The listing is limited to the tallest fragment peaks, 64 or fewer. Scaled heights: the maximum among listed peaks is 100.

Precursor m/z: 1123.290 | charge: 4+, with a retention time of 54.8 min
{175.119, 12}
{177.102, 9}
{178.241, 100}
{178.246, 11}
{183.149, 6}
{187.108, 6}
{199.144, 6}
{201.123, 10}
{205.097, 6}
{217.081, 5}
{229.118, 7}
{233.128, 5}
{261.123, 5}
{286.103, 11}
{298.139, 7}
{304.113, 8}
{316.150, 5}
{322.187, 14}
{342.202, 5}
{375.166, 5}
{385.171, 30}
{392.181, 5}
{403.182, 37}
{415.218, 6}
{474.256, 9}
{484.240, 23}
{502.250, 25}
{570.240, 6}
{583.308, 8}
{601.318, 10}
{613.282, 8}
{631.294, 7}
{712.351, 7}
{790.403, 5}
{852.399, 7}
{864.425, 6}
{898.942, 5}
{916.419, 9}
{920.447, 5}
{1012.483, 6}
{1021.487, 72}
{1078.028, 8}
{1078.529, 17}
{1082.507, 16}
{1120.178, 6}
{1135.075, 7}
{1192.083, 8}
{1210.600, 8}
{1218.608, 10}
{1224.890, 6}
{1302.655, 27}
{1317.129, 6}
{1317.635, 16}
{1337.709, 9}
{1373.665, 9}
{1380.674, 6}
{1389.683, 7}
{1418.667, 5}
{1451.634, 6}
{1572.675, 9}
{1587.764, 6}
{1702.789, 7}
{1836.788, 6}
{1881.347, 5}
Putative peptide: GFDPSSPVLHELTFQAMSYDLLPIEN[+0.9840]DVYKYETSGIGEAR - very likely
Formula: C202H301N47O67S
Calculated mass: 4489.1312 Da
Explained intensity: 32%
Bonds covered: 14 of 39
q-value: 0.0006
Species: Homo sapiens
Order not fixed by the main ion series: G1-F2, D3-T13, F14-M17, S18-Y19, D20-L21, P23-I24, D27-V28, Y31-E32, T33-A39
Explained peaks:
{175.119, 12} [y1]
{177.102, 9} [a2]
{178.241, 100} [?]
{178.246, 11} [?]
{183.149, 6} [?]
{187.108, 6} [?]
{199.144, 6} [?]
{201.123, 10} [?]
{205.097, 6} [b2]
{217.081, 5} [?]
{229.118, 7} [?]
{233.128, 5} [?]
{261.123, 5} [?]
{286.103, 11} [?]
{298.139, 7} [?]
{304.113, 8} [?]
{316.150, 5} [?]
{322.187, 14} [?]
{342.202, 5} [int(DLL)]
{375.166, 5} [?]
{385.171, 30} [?]
{392.181, 5} [int(YDL)]
{403.182, 37} [?]
{415.218, 6} [?]
{474.256, 9} [?]
{484.240, 23} [?]
{502.250, 25} [?]
{570.240, 6} [int(PIEN[+0.9840]D)]
{583.308, 8} [?]
{601.318, 10} [?]
{613.282, 8} [?]
{631.294, 7} [?]
{712.351, 7} [?]
{790.403, 5} [y8]
{852.399, 7} [?]
{864.425, 6} [?]
{898.942, 5} [?]
{916.419, 9} [y16++]
{920.447, 5} [?]
{1012.483, 6} [y18-H2O++]
{1021.487, 72} [y18++]
{1078.028, 8} [y19++]
{1078.529, 17} [y19++ isotope]
{1082.507, 16} [y10]
{1120.178, 6} [?]
{1135.075, 7} [?]
{1192.083, 8} [y21++]
{1210.600, 8} [y11]
{1218.608, 10} [?]
{1224.890, 6} [?]
{1302.655, 27} [?]
{1317.129, 6} [y23++]
{1317.635, 16} [y23++ isotope]
{1337.709, 9} [?]
{1373.665, 9} [y12]
{1380.674, 6} [b13]
{1389.683, 7} [?]
{1418.667, 5} [?]
{1451.634, 6} [?]
{1572.675, 9} [?]
{1587.764, 6} [y14]
{1702.789, 7} [y15]
{1836.788, 6} [?]
{1881.347, 5} [?]

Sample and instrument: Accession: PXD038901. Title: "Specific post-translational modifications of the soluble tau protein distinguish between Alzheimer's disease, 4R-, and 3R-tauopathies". Organism: Homo sapiens. Conditions of this sample: material: post mortem brain cortex. Proteolysis was carried out with trypsin. Tandem mass spectra were obtained on Orbitrap Fusion Lumos by means of HCD fragmentation.